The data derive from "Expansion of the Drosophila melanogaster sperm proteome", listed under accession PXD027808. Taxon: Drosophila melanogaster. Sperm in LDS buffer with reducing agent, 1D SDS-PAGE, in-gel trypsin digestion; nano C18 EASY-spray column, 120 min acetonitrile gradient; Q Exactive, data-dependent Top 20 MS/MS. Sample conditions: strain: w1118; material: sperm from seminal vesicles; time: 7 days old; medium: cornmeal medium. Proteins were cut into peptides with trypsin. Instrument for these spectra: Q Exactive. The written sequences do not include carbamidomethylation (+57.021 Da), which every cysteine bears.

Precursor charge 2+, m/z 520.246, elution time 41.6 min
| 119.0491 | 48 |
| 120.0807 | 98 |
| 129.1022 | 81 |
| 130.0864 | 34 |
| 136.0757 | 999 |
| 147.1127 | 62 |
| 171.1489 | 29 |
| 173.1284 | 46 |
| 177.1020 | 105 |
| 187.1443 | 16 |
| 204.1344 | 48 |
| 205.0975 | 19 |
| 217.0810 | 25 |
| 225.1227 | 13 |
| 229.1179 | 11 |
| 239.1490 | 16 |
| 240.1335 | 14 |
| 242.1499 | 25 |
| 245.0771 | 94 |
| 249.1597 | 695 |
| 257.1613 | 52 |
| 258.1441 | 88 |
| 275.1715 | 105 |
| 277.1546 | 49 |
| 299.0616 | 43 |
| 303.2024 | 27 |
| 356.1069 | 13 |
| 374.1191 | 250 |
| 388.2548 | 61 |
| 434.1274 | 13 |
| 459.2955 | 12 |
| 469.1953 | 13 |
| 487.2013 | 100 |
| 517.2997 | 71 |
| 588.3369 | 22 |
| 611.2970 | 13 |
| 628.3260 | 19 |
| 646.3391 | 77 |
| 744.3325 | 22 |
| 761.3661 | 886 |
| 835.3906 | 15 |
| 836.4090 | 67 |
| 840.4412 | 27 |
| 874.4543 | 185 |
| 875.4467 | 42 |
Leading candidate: GFSCEGVVGK [90%]
Intensity explained: 11% | Bond coverage: 6 of 9
Matched peaks: 120.08 (imm. F); 129.10 (y1-H2O); 130.09 (y1-NH3); 147.11 (y1); 177.10 (a2); 204.13 (y2); 205.10 (b2); 303.20 (y3); 459.30 (y5); 588.34 (y6); 835.39 (y8)
Probably mixed in: YIDEELQK, 2+, precursor 519.26. Ions: 275.17 (y2); 277.15 (b2); 388.25 (y3); 517.30 (y4); 646.34 (y5); 761.37 (y6); 874.45 (y7)